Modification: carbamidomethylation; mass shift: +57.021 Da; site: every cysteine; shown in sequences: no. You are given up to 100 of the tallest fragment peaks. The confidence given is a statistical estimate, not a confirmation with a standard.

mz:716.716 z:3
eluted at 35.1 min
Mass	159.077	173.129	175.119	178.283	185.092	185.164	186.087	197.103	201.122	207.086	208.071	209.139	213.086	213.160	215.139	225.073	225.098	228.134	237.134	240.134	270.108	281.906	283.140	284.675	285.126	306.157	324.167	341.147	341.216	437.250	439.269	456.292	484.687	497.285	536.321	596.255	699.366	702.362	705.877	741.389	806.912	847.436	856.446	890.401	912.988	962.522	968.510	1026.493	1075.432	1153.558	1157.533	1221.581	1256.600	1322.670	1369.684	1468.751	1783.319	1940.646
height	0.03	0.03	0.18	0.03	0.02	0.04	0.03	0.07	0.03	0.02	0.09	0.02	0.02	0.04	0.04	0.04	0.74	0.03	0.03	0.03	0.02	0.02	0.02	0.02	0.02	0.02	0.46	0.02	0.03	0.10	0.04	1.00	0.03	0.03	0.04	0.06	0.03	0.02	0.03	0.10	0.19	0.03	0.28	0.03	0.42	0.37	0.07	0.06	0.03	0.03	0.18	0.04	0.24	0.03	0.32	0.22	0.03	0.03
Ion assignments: y1 +R = 175.119; y4 +PAL = 456.292; y9 = 968.510; y13++ = 705.877; y14++ +A = 741.389; y15++ +M = 806.912; y16++ +V = 856.446; y17++ +I = 912.988; y18++ +V = 962.522; b2 +SH = 225.098; b3 +V = 324.167; b4 +I = 437.250; b5 +V = 536.321; y4-NH3 = 439.269; y12-NH3 = 1322.670; y16-H2O++ = 847.436; b2-H2O = 207.086; b3-H2O = 306.157; a2 = 197.103; internal DP-CO = 185.092; internal VI-CO = 185.164; internal HV-CO = 209.139; internal DP = 213.086; internal VI = 213.160; internal HV = 237.134
Potential peptides:
* SHVIVMAATNRPNSVDPALR (90%)
Mods: none | Formula: C91H154N30O28S | Bonds covered: 9 of 19 | Neutral mass: 2147.126 Da

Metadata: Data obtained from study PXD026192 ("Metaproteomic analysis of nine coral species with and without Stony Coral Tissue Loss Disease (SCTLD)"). Protein digestion was performed with trypsin. MS/MS acquired on Orbitrap Fusion Lumos.